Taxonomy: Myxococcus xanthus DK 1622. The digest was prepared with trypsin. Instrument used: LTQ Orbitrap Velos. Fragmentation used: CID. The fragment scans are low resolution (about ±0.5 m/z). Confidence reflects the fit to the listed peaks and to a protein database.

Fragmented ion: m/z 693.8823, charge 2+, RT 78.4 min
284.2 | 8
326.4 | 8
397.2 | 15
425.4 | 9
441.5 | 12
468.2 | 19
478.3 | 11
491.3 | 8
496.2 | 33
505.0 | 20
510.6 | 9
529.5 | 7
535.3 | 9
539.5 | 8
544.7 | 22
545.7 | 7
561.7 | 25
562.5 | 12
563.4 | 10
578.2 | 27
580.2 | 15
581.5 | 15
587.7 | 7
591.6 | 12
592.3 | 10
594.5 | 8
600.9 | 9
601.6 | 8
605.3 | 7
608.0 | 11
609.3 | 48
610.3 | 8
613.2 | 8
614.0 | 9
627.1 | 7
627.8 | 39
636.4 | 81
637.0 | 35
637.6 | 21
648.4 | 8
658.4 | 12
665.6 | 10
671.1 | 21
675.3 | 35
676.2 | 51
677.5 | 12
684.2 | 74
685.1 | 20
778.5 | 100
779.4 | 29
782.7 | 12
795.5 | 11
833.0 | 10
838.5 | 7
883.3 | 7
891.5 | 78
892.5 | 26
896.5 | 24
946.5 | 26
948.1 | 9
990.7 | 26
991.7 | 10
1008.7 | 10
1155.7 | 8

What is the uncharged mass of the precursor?
Multiplying (m/z − 1.00728) by 2 gives a neutral mass of 1385.750 Da.

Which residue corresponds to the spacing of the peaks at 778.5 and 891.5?
A difference of 113.0 is observed; it matches leucine or isoleucine (L/I), residue mass 113.1.

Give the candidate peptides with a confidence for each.
APDLVLPTFQSAK
Confidence: very high

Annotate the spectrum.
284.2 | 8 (b3)
326.4 | 8 (unknown)
397.2 | 15 (b4)
425.4 | 9 (unknown)
441.5 | 12 (unknown)
468.2 | 19 (a5)
478.3 | 11 (b5-H2O)
491.3 | 8 (unknown)
496.2 | 33 (b5)
505.0 | 20 (unknown)
510.6 | 9 (unknown)
529.5 | 7 (unknown)
535.3 | 9 (unknown)
539.5 | 8 (unknown)
544.7 | 22 (unknown)
545.7 | 7 (unknown)
561.7 | 25 (unknown)
562.5 | 12 (unknown)
563.4 | 10 (unknown)
578.2 | 27 (unknown)
580.2 | 15 (y5)
581.5 | 15 (unknown)
587.7 | 7 (unknown)
591.6 | 12 (unknown)
592.3 | 10 (unknown)
594.5 | 8 (unknown)
600.9 | 9 (unknown)
601.6 | 8 (unknown)
605.3 | 7 (unknown)
608.0 | 11 (unknown)
609.3 | 48 (b6)
610.3 | 8 (b6 M+1)
613.2 | 8 (unknown)
614.0 | 9 (unknown)
627.1 | 7 (unknown)
627.8 | 39 (unknown)
636.4 | 81 (unknown)
637.0 | 35 (unknown)
637.6 | 21 (unknown)
648.4 | 8 (unknown)
658.4 | 12 (y12++)
665.6 | 10 (unknown)
671.1 | 21 (unknown)
675.3 | 35 (unknown)
676.2 | 51 (unknown)
677.5 | 12 (unknown)
684.2 | 74 (unknown)
685.1 | 20 (unknown)
778.5 | 100 (y7)
779.4 | 29 (y7 M+1)
782.7 | 12 (unknown)
795.5 | 11 (unknown)
833.0 | 10 (unknown)
838.5 | 7 (unknown)
883.3 | 7 (unknown)
891.5 | 78 (y8)
892.5 | 26 (y8 M+1)
896.5 | 24 (unknown)
946.5 | 26 (unknown)
948.1 | 9 (unknown)
990.7 | 26 (unknown)
991.7 | 10 (unknown)
1008.7 | 10 (unknown)
1155.7 | 8 (unknown)